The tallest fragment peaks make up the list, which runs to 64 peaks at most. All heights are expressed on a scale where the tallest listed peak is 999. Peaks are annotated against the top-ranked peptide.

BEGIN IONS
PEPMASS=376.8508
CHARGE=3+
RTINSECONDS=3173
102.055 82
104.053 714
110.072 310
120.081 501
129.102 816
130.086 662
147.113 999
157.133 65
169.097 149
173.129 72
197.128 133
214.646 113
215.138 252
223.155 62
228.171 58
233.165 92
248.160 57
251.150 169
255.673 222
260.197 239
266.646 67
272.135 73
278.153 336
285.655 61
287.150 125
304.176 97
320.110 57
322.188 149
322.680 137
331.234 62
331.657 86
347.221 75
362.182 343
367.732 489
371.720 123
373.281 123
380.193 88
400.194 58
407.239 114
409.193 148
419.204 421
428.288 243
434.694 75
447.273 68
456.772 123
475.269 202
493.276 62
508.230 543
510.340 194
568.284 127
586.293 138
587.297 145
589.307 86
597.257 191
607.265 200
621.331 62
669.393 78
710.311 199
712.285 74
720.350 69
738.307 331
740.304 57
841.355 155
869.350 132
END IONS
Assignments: 147.113 = y_1, 278.153 = y_2, 409.193 = y_3, 597.257 = y_5, 712.285 = y_6, 434.694 = y_7^2, 508.230 = y_8^2, 266.646 = b_4^2, 589.307 = b_5, 720.350 = b_6, 129.102 = y_1-H2O, 130.086 = y_1-NH3, 233.165 = a_2, 320.110 = int(GMM), 419.204 = int(FRN(+0.98)), 104.053 = imm(M), 120.081 = imm(F)
Candidate: LFRN(+0.98)GMMMK
How sure: very strong
Other contenders: nothing close
Modified residues: deamidation on N4 | Chemical formula: C48H81N13O12S3 | Calculated monoisotopic mass: 1127.5290 Da | Mass error: +1.4 ppm | From protein: Endoplasmic reticulum resident protein 44 (Erp44, Q9D1Q6) | Position in protein: 112-120 | Measured neutral mass: 1127.531 Da

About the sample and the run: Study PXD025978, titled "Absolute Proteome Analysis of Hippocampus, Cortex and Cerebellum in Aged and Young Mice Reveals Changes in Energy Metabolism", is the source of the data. The sample was obtained from Mus musculus. Recorded for this sample: strain: C57BL/10J; extract: SDS lysate, MED FASP LysC and trypsin digest. Proteolysis: trypsin. MS2 spectra: HCD, acquired on Q Exactive HF.